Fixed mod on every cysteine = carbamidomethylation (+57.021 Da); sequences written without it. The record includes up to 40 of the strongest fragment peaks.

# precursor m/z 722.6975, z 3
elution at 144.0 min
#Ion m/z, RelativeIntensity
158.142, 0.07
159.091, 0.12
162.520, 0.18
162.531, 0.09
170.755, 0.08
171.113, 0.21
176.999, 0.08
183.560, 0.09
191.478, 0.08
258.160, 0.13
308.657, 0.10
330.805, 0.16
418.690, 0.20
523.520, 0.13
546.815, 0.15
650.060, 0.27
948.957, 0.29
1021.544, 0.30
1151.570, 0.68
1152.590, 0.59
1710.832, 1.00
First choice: GIVWSEETLMEYLENPKK
Assignment confidence: low
Also possible: none found
Observed mass: 2165.071 Da
Labelled peaks: {"Imm-W": 159.091, "b2": 171.113, "y15^2+": 948.957, "y9": 1151.570, "y14": 1710.832}

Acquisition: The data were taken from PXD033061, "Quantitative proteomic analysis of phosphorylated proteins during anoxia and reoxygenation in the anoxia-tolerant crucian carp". The sample is from Carassius carassius. Recorded for this sample: material: brain; extract: phosphopeptides (TiO2 enrichment). Protease used: trypsin. Instrument = Q Exactive.